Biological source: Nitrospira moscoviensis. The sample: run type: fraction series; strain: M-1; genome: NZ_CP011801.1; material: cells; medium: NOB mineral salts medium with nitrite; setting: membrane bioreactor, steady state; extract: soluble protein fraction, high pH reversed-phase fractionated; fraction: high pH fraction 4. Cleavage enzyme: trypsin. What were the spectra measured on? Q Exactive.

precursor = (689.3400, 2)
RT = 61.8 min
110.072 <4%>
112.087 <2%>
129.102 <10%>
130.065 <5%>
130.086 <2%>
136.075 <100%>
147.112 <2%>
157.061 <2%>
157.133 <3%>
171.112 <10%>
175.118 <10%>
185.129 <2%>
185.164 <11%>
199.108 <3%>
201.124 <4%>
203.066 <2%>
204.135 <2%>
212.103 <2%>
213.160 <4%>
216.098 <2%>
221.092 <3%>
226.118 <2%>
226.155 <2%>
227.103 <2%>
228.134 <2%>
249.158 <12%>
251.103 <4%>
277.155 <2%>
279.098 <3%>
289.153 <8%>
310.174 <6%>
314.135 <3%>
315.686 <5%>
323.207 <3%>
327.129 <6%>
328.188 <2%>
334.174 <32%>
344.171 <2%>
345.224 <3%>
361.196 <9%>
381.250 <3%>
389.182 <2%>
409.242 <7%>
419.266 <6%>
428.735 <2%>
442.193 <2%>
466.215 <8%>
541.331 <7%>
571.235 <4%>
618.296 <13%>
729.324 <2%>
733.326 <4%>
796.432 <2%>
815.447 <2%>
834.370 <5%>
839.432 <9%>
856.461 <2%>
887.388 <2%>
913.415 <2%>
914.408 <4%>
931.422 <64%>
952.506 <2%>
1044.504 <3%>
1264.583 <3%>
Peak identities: y1 +R 175.12, y2 +W 361.20, y4 +QE 618.30, y5 +D 733.33, y6 +T 834.37, y7 +P 931.42, y7++ 466.22, y8 +I 1044.50, y10 +GY 1264.58, b2 +IG 171.11, b3 +Y 334.17, y2-NH3 344.17, y7-H2O 913.42, int(PT) 199.11, int(GY) 221.09, int(YI-CO) 249.16, int(YI) 277.16, int(PTD) 314.14, int(PTDQ) 442.19, int(PTDQE) 571.24, imm R-NH3 112.09, imm Y 136.08
Best hit: IGYIPTDQEWR [confident]
Modifications: none; Chemical formula: C63H92N16O19; Theoretical neutral mass: 1376.6725 Da; Explained intensity: 66%